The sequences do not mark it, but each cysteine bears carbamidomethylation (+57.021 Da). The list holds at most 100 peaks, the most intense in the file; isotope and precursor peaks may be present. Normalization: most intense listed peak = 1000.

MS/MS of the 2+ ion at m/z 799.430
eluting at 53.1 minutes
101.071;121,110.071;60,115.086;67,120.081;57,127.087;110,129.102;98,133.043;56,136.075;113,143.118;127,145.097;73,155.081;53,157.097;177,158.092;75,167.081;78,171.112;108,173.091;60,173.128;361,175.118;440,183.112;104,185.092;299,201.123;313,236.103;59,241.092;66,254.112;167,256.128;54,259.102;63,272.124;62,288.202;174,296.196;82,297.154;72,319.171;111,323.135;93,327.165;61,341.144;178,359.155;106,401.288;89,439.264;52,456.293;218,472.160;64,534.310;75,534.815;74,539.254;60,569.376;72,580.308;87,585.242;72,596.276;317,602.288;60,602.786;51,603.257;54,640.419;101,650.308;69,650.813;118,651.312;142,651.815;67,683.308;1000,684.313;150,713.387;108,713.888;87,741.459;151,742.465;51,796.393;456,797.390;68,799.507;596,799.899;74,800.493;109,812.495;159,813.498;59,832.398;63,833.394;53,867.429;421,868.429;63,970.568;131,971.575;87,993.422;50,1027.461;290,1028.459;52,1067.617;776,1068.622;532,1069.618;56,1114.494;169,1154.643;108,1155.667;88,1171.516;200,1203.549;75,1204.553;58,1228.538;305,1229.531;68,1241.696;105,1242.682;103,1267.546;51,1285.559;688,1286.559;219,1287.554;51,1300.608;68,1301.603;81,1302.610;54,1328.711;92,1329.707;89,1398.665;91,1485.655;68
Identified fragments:
y1+: 175.118
y2+: 288.202
y4+: 456.293
y5+: 569.376
y6+: 640.419
y7+: 741.459
y8+: 812.495
y10+: 970.568
y11+: 1067.617
y11++: 534.310
y12+: 1154.643
y13+: 1241.696
y14+: 1328.711
y15++: 713.387
b2+: 173.091
y1-NH3+: 158.092
y4-NH3+: 439.264
b2-H2O+: 155.081
a2+: 145.097
int PSS-H2O: 254.112
int PGT: 256.128
int PSS: 272.124
int PGTA: 327.165
int PSSS: 359.155
y11++ iso1: 534.815
y15++ iso1: 713.888
y7+ iso1: 742.465
y8+ iso1: 813.498
y10+ iso1: 971.575
y11+ iso1: 1068.622
y11+ iso2: 1069.618
y14+ iso1: 1329.707
Candidate: ATPSSSPGTATALPALR (prob. 99%)
Formula: C68H116N20O24; Matched intensity: 31%; From protein: Mucin-5B (MUC5B, Q9HC84); Residues the ladder does not order: A1-T2, G8-T9, P14-A15
Apparently also in the isolation window: ISIGGGSCAISGGYGSR, 2+, precursor 799.88. Ions: b2+ 201.123, y3+ 319.171, y5+ 539.254, y6+ 596.276, y7+ 683.308, y8+ 796.393, y9+ 867.429, y10+ 1027.461, y11+ 1114.494, y12+ 1171.516, y13+ 1228.538, y14+ 1285.559

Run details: The study covers Mycobacterium tuberculosis and Homo sapiens. Sample conditions: extract: FASP tryptic digest. Protein digestion was performed with trypsin. MS2 spectra: HCD, acquired on Q Exactive.